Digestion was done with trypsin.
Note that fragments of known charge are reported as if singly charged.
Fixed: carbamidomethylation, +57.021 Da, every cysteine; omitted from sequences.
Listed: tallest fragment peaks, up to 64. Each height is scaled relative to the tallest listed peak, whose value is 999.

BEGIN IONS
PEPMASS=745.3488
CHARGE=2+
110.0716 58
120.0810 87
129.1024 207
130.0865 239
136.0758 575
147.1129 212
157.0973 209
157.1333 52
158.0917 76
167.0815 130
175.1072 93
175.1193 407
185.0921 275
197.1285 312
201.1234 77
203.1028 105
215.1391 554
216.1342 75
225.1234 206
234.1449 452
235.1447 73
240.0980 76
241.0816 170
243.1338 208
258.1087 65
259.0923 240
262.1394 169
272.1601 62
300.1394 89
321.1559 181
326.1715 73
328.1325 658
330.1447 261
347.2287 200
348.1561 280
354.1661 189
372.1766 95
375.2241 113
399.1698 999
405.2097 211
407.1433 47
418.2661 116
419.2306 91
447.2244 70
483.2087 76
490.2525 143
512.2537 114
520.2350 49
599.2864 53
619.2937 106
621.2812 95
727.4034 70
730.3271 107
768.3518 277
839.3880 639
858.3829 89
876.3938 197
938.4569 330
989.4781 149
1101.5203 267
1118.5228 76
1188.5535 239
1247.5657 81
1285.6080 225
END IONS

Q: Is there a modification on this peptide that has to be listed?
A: No modifications to list.

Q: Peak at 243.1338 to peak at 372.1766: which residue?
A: Spacing 129.0428 -> glutamate (E), residue mass 129.0426.

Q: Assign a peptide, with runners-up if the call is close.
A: ELEELEQEDLDK
Est. probability: 99%

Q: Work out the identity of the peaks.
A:
a2 215.1391
y1-NH3 130.0865
y1 147.1129
b2 243.1338
y1-H2O 129.1024
b2-H2O 225.1234
y7 876.3938
b3-H2O 354.1661
y2 262.1394
y8 989.4781
y4 490.2525
y3 375.2241
y6-NH3 730.3271
y5 619.2937
b3 372.1766
y7-H2O 858.3829
y10 1247.5657
b4-H2O 483.2087
y9 1118.5228

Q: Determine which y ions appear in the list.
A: y1, y2, y3, y4, y5, y7, y8, y9 and y10.

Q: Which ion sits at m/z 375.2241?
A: m/z 375.2241 is y3: the last 3 residues (LDK), charge 1+.